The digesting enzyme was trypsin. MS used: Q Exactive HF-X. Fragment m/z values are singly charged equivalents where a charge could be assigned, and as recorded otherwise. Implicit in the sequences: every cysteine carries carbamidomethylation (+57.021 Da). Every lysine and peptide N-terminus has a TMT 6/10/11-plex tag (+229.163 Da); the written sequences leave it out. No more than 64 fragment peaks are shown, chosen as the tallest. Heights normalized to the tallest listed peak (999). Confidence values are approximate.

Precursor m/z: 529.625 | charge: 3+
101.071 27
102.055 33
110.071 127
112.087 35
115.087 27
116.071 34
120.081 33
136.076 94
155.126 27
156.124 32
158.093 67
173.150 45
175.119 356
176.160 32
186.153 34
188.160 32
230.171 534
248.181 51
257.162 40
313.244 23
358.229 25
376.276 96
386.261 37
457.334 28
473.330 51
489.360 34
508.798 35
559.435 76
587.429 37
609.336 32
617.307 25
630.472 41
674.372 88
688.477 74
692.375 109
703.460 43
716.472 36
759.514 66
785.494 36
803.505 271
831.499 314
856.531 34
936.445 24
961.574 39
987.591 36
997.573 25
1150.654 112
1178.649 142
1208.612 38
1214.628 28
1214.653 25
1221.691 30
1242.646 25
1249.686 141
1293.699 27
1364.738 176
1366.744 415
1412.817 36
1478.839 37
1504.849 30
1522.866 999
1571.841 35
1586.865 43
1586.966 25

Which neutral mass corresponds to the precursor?
Result 1585.853 Da; calc: (m/z − 1.00728) × 3.

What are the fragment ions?
mz,ion
102.055,immonium E
112.087,immonium R-NH3
136.076,immonium Y
158.093,y(1)-NH3
175.119,y(1)
230.171,intact tag
257.162,y(2)-NH3
559.435,a(1)
587.429,b(1)
609.336,y(5)
688.477,a(2)
692.375,y(6)-CH4SO
716.472,b(2)
803.505,a(3)
831.499,b(3)
936.445,y(8)-CH4SO
1178.649,b(6)-CH4SO
1214.653,a(6)
1242.646,b(6)
1249.686,b(7)-CH4SO
1586.865,precursor

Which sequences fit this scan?
KEDM(ox)TYAVR
Match probability: 99%

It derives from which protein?
Serine/arginine-rich splicing factor 1 (SRSF1, Q07955), residues 165 to 173.

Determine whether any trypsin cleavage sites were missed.
1 (after K1).

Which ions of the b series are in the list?
b1, b2, b3 and b6.

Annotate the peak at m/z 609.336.
m/z 609.336 is assigned as y(5), that is, the last 5 residues (TYAVR), charge 1+.